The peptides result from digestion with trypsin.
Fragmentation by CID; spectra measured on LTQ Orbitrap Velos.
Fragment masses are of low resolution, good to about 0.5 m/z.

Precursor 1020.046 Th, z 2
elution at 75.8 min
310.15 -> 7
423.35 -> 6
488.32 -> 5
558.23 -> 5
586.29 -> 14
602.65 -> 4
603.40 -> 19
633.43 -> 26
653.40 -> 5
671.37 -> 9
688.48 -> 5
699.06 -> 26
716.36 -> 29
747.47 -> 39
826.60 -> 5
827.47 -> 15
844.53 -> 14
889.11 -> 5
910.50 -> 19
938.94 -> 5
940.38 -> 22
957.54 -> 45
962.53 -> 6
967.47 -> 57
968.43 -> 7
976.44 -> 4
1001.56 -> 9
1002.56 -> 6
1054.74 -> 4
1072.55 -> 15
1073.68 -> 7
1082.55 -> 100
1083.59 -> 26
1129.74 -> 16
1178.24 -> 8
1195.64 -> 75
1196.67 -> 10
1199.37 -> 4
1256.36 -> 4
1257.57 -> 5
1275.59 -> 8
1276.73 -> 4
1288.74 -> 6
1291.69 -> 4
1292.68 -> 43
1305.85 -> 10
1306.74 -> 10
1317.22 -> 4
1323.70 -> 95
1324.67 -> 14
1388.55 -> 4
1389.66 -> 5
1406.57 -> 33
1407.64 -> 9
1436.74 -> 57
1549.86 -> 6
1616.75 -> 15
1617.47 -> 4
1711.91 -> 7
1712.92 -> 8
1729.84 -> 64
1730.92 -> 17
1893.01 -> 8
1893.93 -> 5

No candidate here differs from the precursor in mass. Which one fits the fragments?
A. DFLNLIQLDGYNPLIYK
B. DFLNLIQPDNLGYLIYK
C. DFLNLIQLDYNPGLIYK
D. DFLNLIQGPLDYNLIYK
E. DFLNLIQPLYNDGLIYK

Candidate A. b and y ions with a match: 24 for A, 15 for B, 18 for C, 15 for D and 15 for E.

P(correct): 99%
Annotation: {"1082.55": "y9", "1323.70": "y11", "1195.64": "y10", "1729.84": "b15", "1436.74": "y12", "967.47": "y8", "957.54": "b8", "1292.68": "b11", "747.47": "y6", "1406.57": "b12", "716.36": "b6", "1083.59": "y9 13C", "633.43": "y5", "940.38": "b8-NH3", "910.50": "y7", "603.40": "b5", "1730.92": "b15 13C", "1129.74": "b10", "1072.55": "b9", "827.47": "b7-NH3", "1616.75": "b14", "1324.67": "y11 13C", "844.53": "b7", "586.29": "b5-NH3", "1196.67": "y10 13C", "1306.74": "y11-NH3", "1407.64": "b12 13C", "1712.92": "b15-NH3", "1275.59": "b11-NH3", "1893.01": "b16", "968.43": "y8 13C", "310.15": "y2", "1711.91": "b15-H2O", "1073.68": "b9 13C", "1549.86": "y13", "962.53": "y16++", "423.35": "y3", "1893.93": "b16 13C", "889.11": "y15++", "653.40": "y11-H2O++", "688.48": "a6", "1389.66": "b12-NH3", "1276.73": "b11-NH3 13C", "1388.55": "b12-H2O"}